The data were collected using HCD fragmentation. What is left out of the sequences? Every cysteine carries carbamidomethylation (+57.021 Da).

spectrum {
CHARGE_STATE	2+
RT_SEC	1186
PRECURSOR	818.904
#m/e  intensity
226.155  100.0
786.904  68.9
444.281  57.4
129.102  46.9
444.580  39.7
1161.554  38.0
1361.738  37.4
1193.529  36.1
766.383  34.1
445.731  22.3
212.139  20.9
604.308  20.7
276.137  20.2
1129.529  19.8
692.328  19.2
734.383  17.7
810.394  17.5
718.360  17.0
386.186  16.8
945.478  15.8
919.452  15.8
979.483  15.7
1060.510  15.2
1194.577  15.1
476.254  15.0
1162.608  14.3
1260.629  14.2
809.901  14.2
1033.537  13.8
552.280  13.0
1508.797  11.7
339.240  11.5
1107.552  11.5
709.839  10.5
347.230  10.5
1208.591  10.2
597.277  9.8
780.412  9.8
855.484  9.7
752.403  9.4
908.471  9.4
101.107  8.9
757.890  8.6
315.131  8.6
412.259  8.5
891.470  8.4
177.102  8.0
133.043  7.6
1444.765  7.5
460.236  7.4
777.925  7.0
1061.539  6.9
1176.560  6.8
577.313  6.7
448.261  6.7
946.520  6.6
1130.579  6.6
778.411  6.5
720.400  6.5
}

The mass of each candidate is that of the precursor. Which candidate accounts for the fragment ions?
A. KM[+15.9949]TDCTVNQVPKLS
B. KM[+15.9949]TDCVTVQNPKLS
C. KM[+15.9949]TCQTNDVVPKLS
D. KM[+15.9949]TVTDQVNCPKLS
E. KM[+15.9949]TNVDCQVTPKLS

D, KM[+15.9949]TVTDQVNCPKLS. b and y ions matched: 8 for A, 8 for B, 8 for C, 17 for D and 8 for E.

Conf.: 99%
Fragment annotation: 347.23 (y3) | 444.28 (y4) | 604.31 (y5) | 718.36 (y6) | 945.48 (y8) | 1060.51 (y9) | 1161.55 (y10) | 1260.63 (y11) | 276.14 (b2) | 476.25 (b4) | 692.33 (b6) | 919.45 (b8) | 460.24 (b8++) | 1193.53 (b10) | 597.28 (b10++) | 709.84 (b12++) | 766.38 (b13++) | 212.14 (b2-CH4SO) | 1129.53 (b10-CH4SO) | 101.11 (a1) | 448.26 (a4) | 786.90 (parent-CH4SO++) | 809.90 (parent-H2O++) | 810.39 (parent-NH3++) | 339.24 (internal-PKL) | 386.19 (internal-CPK) | 133.04 (Imm-C(cam))